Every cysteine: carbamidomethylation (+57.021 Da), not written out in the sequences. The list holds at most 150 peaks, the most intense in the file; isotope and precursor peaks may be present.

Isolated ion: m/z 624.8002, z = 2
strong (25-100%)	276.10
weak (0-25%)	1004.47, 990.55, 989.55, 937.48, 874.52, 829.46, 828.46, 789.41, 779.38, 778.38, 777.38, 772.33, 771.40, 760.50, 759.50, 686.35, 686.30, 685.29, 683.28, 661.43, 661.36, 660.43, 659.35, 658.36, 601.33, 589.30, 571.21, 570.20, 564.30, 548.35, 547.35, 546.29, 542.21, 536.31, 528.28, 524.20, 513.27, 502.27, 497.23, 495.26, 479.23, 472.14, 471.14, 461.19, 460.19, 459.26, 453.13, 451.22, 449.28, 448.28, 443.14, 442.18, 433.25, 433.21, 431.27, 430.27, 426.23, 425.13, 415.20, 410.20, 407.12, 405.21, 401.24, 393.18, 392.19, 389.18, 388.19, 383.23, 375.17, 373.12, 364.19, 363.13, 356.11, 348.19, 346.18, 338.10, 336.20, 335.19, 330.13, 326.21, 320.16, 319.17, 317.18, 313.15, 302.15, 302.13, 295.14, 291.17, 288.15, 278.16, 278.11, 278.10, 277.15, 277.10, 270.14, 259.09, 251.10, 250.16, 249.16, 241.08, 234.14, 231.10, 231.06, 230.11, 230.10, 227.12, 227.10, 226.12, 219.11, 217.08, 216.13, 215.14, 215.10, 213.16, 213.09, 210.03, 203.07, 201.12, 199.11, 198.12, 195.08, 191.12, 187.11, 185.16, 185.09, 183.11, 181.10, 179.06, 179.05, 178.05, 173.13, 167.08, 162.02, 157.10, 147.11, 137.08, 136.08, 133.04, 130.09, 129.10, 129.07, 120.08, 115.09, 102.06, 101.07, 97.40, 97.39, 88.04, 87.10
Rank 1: YISLSPQPSPC, 99%
Molecular formula: C55H85N13O18S
Calculated monoisotopic mass: 1247.5856 Da
Error: +0.2 ppm
Explained intensity: 54%
Backbone bonds with an ion: 9 of 10
From protein: VWFA domain-containing protein (PLOB_00043972, A0ABN8PIT9)
Position in protein: 281-291
Protein's organism: Porites lobata
Observed mass: 1247.586 Da
Order not fixed by the main ion series: Y1-I2
Peak identities:
mz,ion
101.07,imm Q
133.04,imm C(cam)
136.08,imm Y
137.08,imm Y isotope
157.10,int SP-CO
167.08,int SP-H2O
173.13,int IS-CO
179.05,y1
183.11,int IS-H2O
185.09,int SP
198.12,int PQ-CO
201.12,int IS
226.12,int PQ
227.12,int PQ isotope
249.16,a2
250.16,a2 isotope
270.14,int SLS-H2O
276.10,y2
277.10,y2 isotope
277.15,b2
278.16,b2 isotope
288.15,int SLS
295.14,int SPQ-H2O
313.15,int SPQ
346.18,b3-H2O
363.13,y3
364.19,b3
401.24,int ISLS
410.20,int SPQP
426.23,int LSPQ
442.18,y4-H2O
459.26,b4-H2O
460.19,y4
461.19,y4 isotope
536.31,a5
546.29,b5-H2O
564.30,b5
661.36,b6
685.29,y6
686.30,y6 isotope
771.40,b7-H2O
772.33,y7
789.41,b7

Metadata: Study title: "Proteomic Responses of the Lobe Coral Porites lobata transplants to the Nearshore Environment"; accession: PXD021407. organism=Porites lobata. Sample conditions: material: coral fragment; extract: host S9 post-mitochondrial protein fraction, tryptic digest. Proteolytic enzyme: trypsin. Note that the data were acquired on Q Exactive with HCD fragmentation.